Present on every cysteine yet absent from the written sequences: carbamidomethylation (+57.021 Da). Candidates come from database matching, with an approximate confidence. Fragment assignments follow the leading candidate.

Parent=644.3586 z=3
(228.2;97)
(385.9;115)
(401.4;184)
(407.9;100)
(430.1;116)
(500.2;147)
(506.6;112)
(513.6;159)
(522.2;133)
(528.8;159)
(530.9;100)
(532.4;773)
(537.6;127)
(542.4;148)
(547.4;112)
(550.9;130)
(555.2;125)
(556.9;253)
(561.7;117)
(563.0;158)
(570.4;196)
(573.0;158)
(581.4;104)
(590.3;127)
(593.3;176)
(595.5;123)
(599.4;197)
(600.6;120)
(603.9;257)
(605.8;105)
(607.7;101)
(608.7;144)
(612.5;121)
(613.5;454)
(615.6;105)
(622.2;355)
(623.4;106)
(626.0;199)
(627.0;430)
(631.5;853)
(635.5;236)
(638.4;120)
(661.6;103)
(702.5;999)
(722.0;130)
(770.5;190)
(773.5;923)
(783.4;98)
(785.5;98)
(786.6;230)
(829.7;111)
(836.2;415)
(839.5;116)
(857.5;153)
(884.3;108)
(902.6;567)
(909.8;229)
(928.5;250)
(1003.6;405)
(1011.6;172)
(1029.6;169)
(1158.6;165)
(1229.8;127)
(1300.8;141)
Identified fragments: {"y3": 401.4, "y4": 532.4, "y5": 631.5, "y6": 702.5, "y7": 773.5, "y8": 902.6, "y9": 1003.6, "y11^2": 581.4, "b2": 228.2, "b7": 770.5, "b7^2": 385.9, "b8": 857.5, "b9": 928.5, "b10": 1029.6, "b11": 1158.6, "b12": 1229.8, "b12^2": 615.6, "b13": 1300.8, "y5-H2O": 613.5, "b8-H2O": 839.5, "b10-H2O": 1011.6, "b10-H2O^2": 506.6, "prec-H2O^3": 638.4}
Ranked matches: {"VKTQAIESATEAAVMILR": "possible", "VKTQAIESATEAAVMLLR": "possible"}
Observed mass: 1930.054 Da

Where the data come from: Experimental condition: run type: fraction series; organism: Candidatus Nanohaloarchaeum antarcticus with Halorubrum lacusprofundi (enrichment co-culture); material: cells (whole cell protein extract); extract: SDS-PAGE gel slice, in-gel trypsin digest; fraction: gel slice 95-175 kDa. Digest: trypsin. Data acquired on Orbitrap Fusion Lumos. MS2 resolution: low (0.5 m/z tolerance).